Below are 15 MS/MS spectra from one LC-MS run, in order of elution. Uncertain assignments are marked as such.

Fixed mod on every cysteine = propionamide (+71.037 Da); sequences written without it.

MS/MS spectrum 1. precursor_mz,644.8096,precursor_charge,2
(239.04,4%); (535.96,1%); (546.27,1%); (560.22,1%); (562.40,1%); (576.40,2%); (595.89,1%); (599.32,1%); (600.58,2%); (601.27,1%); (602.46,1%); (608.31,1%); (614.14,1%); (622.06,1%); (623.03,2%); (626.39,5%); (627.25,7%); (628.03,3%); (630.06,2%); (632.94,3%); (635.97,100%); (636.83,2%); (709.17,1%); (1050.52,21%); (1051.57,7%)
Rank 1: HTPEYVTEANK [0.40]
Neutral mass: 1287.605 Da
Annotated peaks: 239.04 b2, 635.97 precursor-18^2, 1050.52 y9, 1051.57 y9 iso1

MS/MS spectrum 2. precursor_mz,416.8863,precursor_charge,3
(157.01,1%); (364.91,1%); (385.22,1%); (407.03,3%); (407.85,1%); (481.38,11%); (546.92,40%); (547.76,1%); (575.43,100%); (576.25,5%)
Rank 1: VGMMQAEVQKK [0.90]
Neutral mass: 1247.637 Da
Order not shown by the fragments: M4-K11
Annotated peaks: 481.38 y8^2, 546.92 y9^2, 575.43 y10^2

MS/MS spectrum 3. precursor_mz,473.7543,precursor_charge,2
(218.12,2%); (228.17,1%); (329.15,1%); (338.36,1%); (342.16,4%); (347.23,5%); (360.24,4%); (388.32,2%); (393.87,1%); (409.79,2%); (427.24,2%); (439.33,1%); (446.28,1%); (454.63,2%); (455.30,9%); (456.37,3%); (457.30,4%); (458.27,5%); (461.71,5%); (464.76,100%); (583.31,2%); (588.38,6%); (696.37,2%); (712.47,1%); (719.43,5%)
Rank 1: QVMLQEAK [0.90]
Neutral mass: 945.494 Da
Order not shown by the fragments: Q1-V2, L4-Q5, E6-K8
Annotated peaks: 228.17 b2, 342.16 b3-17, 347.23 y3, 360.24 y6^2, 455.30 b4-17, 456.37 b4-17 iso1, 457.30 y4-18, 458.27 y4-17, 464.76 precursor-18^2, 583.31 b5-17, 588.38 y5, 719.43 y6

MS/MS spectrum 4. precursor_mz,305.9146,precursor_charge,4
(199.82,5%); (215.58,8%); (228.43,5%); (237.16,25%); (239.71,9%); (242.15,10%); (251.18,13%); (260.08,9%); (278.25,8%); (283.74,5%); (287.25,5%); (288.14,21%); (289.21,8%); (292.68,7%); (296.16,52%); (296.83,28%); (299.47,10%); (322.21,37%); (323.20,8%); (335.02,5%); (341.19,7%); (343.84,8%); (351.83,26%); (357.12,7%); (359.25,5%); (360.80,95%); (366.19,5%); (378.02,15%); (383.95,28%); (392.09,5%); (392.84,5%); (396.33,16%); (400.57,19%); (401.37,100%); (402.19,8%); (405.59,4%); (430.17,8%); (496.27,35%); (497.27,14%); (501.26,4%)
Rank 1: AKDDAEIFRR [0.90]
Neutral mass: 1219.629 Da
Order not shown by the fragments: A1-D4, I7-R10
Annotated peaks: 215.58 b4^2, 251.18 b5^2, 296.16 y4^2, 360.80 y5^2, 396.33 y6^2, 430.17 b4, 501.26 b5

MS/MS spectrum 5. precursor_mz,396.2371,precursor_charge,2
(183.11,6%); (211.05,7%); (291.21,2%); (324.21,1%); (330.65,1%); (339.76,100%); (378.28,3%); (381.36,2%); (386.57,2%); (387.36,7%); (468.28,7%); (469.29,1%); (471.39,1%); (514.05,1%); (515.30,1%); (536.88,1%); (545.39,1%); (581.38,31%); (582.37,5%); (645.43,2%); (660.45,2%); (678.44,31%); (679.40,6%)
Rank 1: LPLSYAK [0.95]
Neutral mass: 790.460 Da
Order not shown by the fragments: S4-A6
Annotated peaks: 183.11 a2, 211.05 b2, 291.21 y5^2, 339.76 y6^2, 387.36 precursor-18^2, 468.28 y4, 469.29 y4 iso1, 581.38 y5, 582.37 y5 iso1, 645.43 b6, 678.44 y6, 679.40 y6 iso1

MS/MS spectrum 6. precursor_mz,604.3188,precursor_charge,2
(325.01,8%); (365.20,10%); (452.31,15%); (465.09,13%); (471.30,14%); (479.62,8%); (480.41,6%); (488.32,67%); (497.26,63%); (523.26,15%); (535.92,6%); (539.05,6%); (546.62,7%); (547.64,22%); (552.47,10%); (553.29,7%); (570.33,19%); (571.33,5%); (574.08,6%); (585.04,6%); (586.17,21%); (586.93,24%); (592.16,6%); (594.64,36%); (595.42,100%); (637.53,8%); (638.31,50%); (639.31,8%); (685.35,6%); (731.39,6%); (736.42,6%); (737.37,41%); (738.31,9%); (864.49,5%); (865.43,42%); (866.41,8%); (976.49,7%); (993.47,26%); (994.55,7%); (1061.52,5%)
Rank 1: no peptide assigned
Neutral mass: 1206.623 Da

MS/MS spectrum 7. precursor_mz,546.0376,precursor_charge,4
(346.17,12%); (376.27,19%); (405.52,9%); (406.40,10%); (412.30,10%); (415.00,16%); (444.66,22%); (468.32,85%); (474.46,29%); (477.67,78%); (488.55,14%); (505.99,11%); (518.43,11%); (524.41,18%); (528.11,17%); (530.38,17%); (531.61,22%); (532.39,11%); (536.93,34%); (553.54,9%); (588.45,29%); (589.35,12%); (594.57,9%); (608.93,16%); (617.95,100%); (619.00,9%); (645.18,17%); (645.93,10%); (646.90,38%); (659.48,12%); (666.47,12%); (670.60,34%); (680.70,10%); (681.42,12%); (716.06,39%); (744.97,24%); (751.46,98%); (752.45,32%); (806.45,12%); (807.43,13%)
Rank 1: TAAPAETGQHAAQPVYGTVLAK [0.99]
Neutral mass: 2180.121 Da
Order not shown by the fragments: T1-A2, P4-A5, E6-A11, A12-Q13, T18-K22
Annotated peaks: 412.30 b5, 518.43 b11^2, 531.61 y5, 588.45 y6, 589.35 y6 iso1, 617.95 b13^2, 646.90 y19^3, 666.47 b14^2, 670.60 y20^3, 681.42 b8-18, 716.06 b15^2, 751.46 y7, 752.45 y7 iso1

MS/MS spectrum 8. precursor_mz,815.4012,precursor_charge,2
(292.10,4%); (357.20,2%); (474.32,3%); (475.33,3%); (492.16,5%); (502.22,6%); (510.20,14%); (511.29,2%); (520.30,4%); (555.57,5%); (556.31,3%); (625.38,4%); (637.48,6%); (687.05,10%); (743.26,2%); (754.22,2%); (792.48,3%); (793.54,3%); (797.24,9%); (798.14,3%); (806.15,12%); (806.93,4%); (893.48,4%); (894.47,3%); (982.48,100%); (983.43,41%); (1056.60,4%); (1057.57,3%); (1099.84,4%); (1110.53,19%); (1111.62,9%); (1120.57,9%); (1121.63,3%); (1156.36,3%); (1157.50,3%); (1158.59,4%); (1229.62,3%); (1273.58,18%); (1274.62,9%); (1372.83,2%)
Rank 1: none found
Neutral mass: 1628.788 Da

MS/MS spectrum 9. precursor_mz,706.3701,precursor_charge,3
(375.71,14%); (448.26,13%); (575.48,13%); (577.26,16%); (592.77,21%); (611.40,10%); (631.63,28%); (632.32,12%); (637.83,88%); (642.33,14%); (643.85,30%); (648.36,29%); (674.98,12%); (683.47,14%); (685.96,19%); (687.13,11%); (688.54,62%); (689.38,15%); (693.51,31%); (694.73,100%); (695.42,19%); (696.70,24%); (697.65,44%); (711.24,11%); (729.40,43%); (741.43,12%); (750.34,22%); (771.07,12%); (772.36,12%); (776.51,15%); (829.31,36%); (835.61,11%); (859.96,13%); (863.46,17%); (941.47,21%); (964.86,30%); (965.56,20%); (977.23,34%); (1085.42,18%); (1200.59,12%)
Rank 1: TSPLGSSVPVVETSQAETTVK [0.90]
Neutral mass: 2116.088 Da
Order not shown by the fragments: T1-L4, G5-V8, P9-T13, T18-K21
Annotated peaks: 448.26 y4, 577.26 y5 or b12^2, 648.36 y6, 685.96 y13-18^2, 694.73 y13^2, 729.40 b8, 771.07 b16^2, 776.51 y7, 835.61 b17^2, 859.96 y17^2, 863.46 y8, 977.23 b20-18^2

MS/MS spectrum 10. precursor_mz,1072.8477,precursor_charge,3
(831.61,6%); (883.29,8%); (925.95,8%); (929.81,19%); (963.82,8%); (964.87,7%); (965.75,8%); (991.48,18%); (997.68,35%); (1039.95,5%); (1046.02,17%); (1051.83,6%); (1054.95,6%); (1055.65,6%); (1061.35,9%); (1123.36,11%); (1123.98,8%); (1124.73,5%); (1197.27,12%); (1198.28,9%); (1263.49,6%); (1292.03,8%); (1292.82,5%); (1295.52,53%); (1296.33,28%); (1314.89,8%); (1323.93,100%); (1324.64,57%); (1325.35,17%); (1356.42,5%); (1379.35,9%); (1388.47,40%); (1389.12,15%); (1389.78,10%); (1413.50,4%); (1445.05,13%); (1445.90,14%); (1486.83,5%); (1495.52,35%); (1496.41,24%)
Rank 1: VQTLEGPVM[Oxidation]TSEAPVSFEKESSGATAATM[Oxidation]TK [0.90]
Neutral mass: 3215.521 Da
Order not shown by the fragments: P7-V8, M9-A13, P14-K31
Annotated peaks: 925.95 y27^3, 929.81 y18^2, 963.82 y28^3, 1039.95 y30^3, 1055.65 b10-17, 1123.36 y22^2 or b21-18^2, 1197.27 y23^2, 1295.52 y25^2, 1323.93 y26^2, 1379.35 y27-18^2, 1388.47 y27^2, 1445.05 y28^2, 1495.52 y29^2

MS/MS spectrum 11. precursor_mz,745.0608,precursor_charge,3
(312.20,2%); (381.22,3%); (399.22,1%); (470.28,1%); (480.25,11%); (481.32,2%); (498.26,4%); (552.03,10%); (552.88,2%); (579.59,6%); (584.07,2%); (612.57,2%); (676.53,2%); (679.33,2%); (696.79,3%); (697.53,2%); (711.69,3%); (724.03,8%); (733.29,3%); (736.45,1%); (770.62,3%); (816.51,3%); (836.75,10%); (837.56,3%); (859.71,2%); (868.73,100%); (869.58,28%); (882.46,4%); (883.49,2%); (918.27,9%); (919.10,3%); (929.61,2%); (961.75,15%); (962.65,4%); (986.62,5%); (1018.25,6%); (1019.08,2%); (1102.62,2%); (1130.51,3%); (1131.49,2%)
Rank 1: TPLSVPVM[Oxidation]PEFHPVQTPAAAK [0.90]
Neutral mass: 2232.161 Da
Order not shown by the fragments: T1-P2, P6-V7, P9-E10, F11-H12, P13-K21
Annotated peaks: 312.20 b3, 381.22 b4-18, 399.22 b4, 480.25 b5-18, 481.32 b5-18 iso1, 498.26 b5, 584.07 y11^2, 696.79 y13^2, 770.62 y14^2, 868.73 y16^2, 882.46 y9, 883.49 y9 iso1, 918.27 y17^2, 961.75 y18^2, 1018.25 y19^2

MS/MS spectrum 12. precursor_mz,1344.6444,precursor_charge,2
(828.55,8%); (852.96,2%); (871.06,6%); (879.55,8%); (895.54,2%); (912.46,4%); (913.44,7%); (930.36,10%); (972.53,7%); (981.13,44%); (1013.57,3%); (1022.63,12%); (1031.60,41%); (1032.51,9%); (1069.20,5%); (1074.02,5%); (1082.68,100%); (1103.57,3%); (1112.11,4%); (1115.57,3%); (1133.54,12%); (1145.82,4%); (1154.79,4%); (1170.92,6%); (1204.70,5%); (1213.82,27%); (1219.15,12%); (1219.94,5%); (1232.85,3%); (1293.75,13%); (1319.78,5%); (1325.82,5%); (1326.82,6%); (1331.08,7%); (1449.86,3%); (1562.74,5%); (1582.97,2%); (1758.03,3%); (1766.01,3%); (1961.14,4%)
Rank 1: unassigned
Neutral mass: 2687.274 Da

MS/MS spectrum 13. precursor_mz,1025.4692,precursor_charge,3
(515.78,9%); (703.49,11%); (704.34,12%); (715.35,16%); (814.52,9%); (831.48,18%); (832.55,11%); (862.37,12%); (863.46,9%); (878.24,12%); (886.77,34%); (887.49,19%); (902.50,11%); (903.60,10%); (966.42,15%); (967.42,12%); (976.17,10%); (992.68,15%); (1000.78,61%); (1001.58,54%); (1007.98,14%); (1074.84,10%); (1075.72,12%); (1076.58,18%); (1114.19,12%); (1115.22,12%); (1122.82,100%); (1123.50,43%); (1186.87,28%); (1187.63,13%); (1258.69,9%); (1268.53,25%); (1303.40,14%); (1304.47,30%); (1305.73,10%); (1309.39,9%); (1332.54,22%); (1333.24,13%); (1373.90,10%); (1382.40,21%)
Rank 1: NVVVQYQPFPMPSSLENNPAFMM[Oxidation]DM[Oxidation]R [0.30]; else NVVVQYQPFPMPSSLENNPAFM[Oxidation]M[Oxidation]DMR [0.30]; else NVVVQYQPFPMPSSLENNPAFM[Oxidation]MDM[Oxidation]R [0.25]
The doubt is over which residue is modified.
Neutral mass: 3073.386 Da
Annotated peaks for the leading candidate: 515.78 y8^2, 703.49 b6, 715.35 y5, 814.52 b7-17, 831.48 b7, 832.55 b7 iso1, 862.37 y6, 886.77 y15^2, 966.42 b17^2, 1000.78 y17^2, 1075.72 b9, 1122.82 y19^2, 1186.87 y20^2, 1258.69 y10, 1268.53 y21^2, 1332.54 y22^2

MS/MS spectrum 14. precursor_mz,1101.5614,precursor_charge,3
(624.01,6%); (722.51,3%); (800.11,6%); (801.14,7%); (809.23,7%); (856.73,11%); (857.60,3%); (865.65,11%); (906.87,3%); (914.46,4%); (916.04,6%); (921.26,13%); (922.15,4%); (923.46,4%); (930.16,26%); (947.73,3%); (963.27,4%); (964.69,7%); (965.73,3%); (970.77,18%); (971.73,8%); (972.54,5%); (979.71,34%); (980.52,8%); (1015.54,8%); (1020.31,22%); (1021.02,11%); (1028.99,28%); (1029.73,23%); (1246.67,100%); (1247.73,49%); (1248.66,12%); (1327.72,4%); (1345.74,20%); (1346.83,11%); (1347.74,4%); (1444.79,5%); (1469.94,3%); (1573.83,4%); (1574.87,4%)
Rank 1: QYYNDEVGRYNTLIEVVPTNIVASAAGFAK [0.60]
Neutral mass: 3301.662 Da
Annotated peaks: 624.01 y13^2, 722.51 y8, 865.65 b14^2, 930.16 b15^2, 979.71 b16^2, 1028.99 b17^2, 1246.67 y13, 1247.73 y13 iso1, 1327.72 y14-18, 1345.74 y14, 1346.83 y14 iso1, 1444.79 y15, 1469.94 b27^2, 1573.83 y16, 1574.87 y16 iso1

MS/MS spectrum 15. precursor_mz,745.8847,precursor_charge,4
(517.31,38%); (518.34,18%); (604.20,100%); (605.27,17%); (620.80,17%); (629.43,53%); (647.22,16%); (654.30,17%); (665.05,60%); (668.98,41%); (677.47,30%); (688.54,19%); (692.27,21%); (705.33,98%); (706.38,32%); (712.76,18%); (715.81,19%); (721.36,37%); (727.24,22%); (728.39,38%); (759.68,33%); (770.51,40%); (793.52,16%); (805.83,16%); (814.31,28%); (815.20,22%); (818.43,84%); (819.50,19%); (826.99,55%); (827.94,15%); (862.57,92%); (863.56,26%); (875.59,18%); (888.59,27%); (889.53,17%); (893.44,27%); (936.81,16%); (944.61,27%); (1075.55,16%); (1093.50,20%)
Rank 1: IFSSTDLESLLM[Oxidation]GELAPLASAITSDINR [0.90]
Neutral mass: 2979.510 Da
Order not shown by the fragments: I1-E8, S9-L10, L11-M12, G13-E14, P17-A21, D25-R28
Annotated peaks: 517.31 y4, 604.20 y5, 605.27 y5 iso1, 629.43 y12^2, 665.05 y13^2, 705.33 y6, 706.38 y6 iso1, 721.36 y14^2, 770.51 b14^2, 814.31 y16^2, 818.43 y7, 819.50 y7 iso1, 826.99 b15^2, 862.57 b16^2, 893.44 b8, 944.61 y18^2, 1075.55 b10-18, 1093.50 b10

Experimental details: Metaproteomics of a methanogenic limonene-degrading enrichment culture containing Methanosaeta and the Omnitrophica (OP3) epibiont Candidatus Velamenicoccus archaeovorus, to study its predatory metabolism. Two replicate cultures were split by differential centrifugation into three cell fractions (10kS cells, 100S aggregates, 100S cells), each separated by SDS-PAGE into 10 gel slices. Sample details: run type: fraction series; organism: Methanosaeta and Candidatus Velamenicoccus archaeovorus (enrichment culture); material: cells; medium: methanogenic medium with limonene as carbon source; extract: 10 000 S pellet (10kS cells); fraction: gel slice 10. Digest: trypsin. Spectra were recorded on LTQ Orbitrap Velos using CID fragmentation. The fragment scans are low resolution (about ±0.5 m/z).